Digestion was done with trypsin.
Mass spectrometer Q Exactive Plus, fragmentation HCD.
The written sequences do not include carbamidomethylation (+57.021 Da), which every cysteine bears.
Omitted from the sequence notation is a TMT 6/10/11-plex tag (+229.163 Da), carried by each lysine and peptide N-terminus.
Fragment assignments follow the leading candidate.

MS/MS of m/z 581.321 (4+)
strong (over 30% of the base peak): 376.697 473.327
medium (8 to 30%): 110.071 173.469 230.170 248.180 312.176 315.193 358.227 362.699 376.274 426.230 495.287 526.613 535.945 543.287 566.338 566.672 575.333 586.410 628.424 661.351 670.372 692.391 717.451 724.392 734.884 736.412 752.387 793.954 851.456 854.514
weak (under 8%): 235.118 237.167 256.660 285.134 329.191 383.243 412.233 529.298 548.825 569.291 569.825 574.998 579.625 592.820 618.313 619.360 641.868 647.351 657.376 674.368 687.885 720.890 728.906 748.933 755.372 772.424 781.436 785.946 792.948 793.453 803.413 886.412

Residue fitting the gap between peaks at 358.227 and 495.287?
Spacing 137.060 -> histidine (H), residue mass 137.059.

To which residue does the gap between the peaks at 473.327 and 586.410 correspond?
Measured gap 113.083 versus residue mass 113.084: a match to leucine or isoleucine (L/I).

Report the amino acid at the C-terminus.
Lysine, i.e. K.

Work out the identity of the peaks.
  376.27 y1+
  473.33 y2+
  237.17 y2++
  586.41 y3+
  717.45 y4+
  854.51 y5+
  569.83 y7++
  619.36 y8++
  687.89 y9++
  736.41 y10++
  785.95 y11++
  358.23 b2+
  495.29 b3+
  312.18 b4++
  752.39 b5+
  376.70 b5++
  851.46 b6+
  426.23 b6++
  543.29 b8++
  592.82 b9++
  661.35 b10++
  734.88 b11++
  803.41 b12++
  535.95 b12+++
  579.63 b13+++
  724.39 a5+
  235.12 PH internal
  285.13 HF internal
  618.31 PHVHF internal
  755.37 PHVHFH internal
  110.07 Imm-H
  230.17 intact tag

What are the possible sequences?
GAHQEVPHVHFHMIPK
ID confidence: very strong
Runners-up: -